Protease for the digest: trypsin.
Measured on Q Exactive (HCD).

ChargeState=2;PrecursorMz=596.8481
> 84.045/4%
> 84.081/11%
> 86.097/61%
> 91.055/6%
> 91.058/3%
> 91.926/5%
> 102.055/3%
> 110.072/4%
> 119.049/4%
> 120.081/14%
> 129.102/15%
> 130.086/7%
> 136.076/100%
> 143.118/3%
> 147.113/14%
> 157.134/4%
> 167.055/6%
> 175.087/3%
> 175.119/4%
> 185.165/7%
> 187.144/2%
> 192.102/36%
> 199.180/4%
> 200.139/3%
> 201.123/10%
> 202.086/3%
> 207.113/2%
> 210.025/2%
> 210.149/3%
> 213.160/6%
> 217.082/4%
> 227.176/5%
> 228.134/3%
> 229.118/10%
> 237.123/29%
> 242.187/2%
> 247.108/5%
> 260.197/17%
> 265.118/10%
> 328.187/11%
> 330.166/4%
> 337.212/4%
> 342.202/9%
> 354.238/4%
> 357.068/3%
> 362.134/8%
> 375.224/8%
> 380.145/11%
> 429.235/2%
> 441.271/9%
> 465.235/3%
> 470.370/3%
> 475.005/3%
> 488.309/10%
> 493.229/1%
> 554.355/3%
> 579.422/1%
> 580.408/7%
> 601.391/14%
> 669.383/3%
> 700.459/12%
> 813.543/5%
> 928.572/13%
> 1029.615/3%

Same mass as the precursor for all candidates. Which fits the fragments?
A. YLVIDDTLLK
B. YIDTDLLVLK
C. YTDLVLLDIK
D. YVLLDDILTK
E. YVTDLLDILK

(C)
Matched b and y ions per candidate: 3 for A, 5 for B, 12 for C, 2 for D and 5 for E.

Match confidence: high, 99%
Explained peaks:
  84.081 imm K-NH3
  86.097 imm L/I
  129.102 y1-H2O
  130.086 y1-NH3
  136.076 imm Y
  147.113 y1
  185.165 internal-LV-CO
  199.180 internal-LL-CO
  201.123 internal-DL-CO
  213.160 internal-LV
  217.082 internal-TD
  227.176 internal-LL
  229.118 internal-DL
  237.123 a2
  242.187 y2-H2O
  247.108 b2-H2O
  260.197 y2
  265.118 b2
  328.187 internal-DLV
  330.166 internal-TDL
  342.202 internal-LLD
  362.134 b3-H2O
  375.224 y3
  380.145 b3
  429.235 internal-TDLV
  441.271 internal-DLVL
  465.235 a4
  488.309 y4
  493.229 b4
  601.391 y5
  700.459 y6
  813.543 y7
  928.572 y8
  1029.615 y9